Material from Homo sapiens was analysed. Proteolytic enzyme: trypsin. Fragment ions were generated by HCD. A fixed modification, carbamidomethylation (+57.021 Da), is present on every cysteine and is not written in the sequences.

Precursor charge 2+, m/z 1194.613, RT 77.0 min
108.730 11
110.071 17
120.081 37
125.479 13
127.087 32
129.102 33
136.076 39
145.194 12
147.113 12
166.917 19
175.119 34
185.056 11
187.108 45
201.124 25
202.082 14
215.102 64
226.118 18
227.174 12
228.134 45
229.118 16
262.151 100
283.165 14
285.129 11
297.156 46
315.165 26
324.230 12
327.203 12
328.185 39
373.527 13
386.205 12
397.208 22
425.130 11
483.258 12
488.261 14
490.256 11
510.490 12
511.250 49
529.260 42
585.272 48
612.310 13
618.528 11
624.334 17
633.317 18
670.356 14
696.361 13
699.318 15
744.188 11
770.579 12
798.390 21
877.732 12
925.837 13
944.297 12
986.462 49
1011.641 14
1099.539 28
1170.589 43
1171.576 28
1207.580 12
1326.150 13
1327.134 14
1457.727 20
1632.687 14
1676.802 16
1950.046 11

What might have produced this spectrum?
#1 DVLNSIAAFSSIAISTVNHADSR [0.99]

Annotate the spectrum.
* 110.071 = immonium H
* 120.081 = immonium F
* 175.119 = y1
* 187.108 = a2
* 201.124 = internal SI
* 202.082 = internal NS
* 215.102 = b2
* 228.134 = internal LN
* 262.151 = y2
* 297.156 = internal LNS-H2O
* 315.165 = internal LNS
* 327.203 = internal VLN
* 328.185 = b3
* 386.205 = internal NSIA
* 511.250 = b5-H2O
* 529.260 = b5
* 585.272 = y5
* 624.334 = b6-H2O
* 696.361 = b7-NH3
* 699.318 = y6
* 798.390 = y7
* 986.462 = y9
* 1099.539 = y10
* 1170.589 = y11
* 1457.727 = y14

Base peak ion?
m/z 262.151 is labelled y2, which refers to the last 2 residues (SR), charge 1+.

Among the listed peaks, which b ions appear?
b2, b3 and b5.

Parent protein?
Dedicator of cytokinesis protein 10 (DOCK10, Q96BY6), residues 1265 to 1287.